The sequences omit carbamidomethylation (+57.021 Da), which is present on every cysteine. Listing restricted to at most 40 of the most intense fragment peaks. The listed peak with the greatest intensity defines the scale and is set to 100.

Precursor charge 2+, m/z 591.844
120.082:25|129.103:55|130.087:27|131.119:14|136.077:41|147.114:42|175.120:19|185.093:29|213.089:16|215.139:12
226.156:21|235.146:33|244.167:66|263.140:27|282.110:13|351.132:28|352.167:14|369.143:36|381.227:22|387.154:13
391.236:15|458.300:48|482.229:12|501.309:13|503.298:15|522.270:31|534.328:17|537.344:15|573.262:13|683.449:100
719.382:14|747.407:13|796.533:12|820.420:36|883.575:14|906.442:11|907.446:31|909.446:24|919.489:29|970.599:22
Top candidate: DPSSIPKPTIK (99%)
Mods: none
Formula: C53H91N13O17
Calculated monoisotopic mass: 1181.6656 Da
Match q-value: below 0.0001
Measured neutral mass: 1181.673 Da
Residues the ladder does not order: P6-K7, P8-I10
Peaks accounted for: 129.103 is y1-H2O, 130.087 is y1-NH3, 147.114 is y1, 185.093 is a2, 213.089 is b2, 282.110 is b3-H2O, 369.143 is b4-H2O, 387.154 is b4, 458.300 is y4, 482.229 is b5-H2O, 534.328 is y10 2+, 537.344 is PKPTI internal, 683.449 is y6, 796.533 is y7, 883.575 is y8, 970.599 is y9

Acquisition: Sample organism: Arabidopsis thaliana. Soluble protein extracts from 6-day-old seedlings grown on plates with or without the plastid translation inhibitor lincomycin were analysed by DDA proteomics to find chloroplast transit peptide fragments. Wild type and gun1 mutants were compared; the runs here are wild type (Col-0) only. Sample details: strain: Col-0; genotype: wild type; material: seedlings (cotyledons); treatment: lincomycin; time: 6 days after sowing; extract: soluble protein fraction. Digested with trypsin. What were the spectra measured on? Q Exactive.